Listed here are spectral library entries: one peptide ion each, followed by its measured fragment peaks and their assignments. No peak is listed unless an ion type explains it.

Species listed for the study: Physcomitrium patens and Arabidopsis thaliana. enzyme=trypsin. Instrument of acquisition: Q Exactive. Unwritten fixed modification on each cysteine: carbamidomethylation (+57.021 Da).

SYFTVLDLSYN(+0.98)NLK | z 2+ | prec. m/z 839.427
120.081 89 immonium F
129.102 16 y1-H2O
136.076 40 immonium Y
147.112 12 y1
173.128 9 TV-CO internal
201.124 13 TV internal
221.128 8 FT-CO internal
223.107 100 a2
230.078 5 N(+0.98)N internal
231.112 28 FT-H2O internal
249.123 15 FT internal
251.102 71 b2
260.195 8 y2
357.213 6 y3-NH3
374.239 39 y3
398.171 22 b3
472.237 5 y4-NH3
481.208 43 b4-H2O
489.266 48 y4
499.216 16 b4
580.276 20 b5-H2O
652.327 24 y5
739.363 34 y6
852.450 26 y7
949.475 6 y8-H2O
967.472 46 y8
1062.527 5 y9-H2O
1080.556 57 y9
1179.603 15 y10
1280.657 16 y11
Posterior probability: 0.98

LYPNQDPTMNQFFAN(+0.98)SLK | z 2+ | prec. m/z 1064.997
120.081 18 immonium F
129.102 22 y1-H2O
130.086 10 y1-NH3
136.075 38 immonium Y
147.112 19 y1
212.103 59 PN internal
243.109 13 NQ internal
249.160 20 a2
260.196 10 y2
340.162 39 PNQ internal
347.228 35 y3
358.135 15 NQD internal
455.188 100 PNQD internal
462.254 40 y4
533.289 27 y5
680.364 31 y6
699.840 9 y12^2+
827.431 15 y7
918.410 8 y16-NH3^2+
926.918 27 y16^2+
938.445 7 y8-NH3
1069.526 24 y9
1200.565 14 y10
1398.677 72 y12
1513.676 18 y13
Posterior probability: 0.99

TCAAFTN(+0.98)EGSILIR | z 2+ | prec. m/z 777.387
120.081 35 immonium F
133.043 10 immonium C(cam)
143.082 8 AA internal
175.119 34 y1
232.074 8 CA internal
234.090 19 a2
262.085 72 b2
288.201 8 y2
303.111 21 CAA internal
333.121 75 b3
376.161 11 a4
386.149 7 b4-H2O
401.286 9 y3
404.159 50 b4
533.214 8 b5-H2O
551.227 9 b5
658.419 29 y6
787.466 52 y7
902.490 54 y8
1003.542 100 y9
1150.606 60 y10
1221.634 35 y11
1292.680 54 y12
Posterior probability: 0.98

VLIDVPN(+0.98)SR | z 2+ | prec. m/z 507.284
185.165 66 a2
213.160 44 b2
229.119 11 ID internal
262.151 100 y2
377.179 12 y3
474.232 42 y4
573.299 27 y5
688.321 30 y6
801.403 28 y7
Posterior probability: 0.99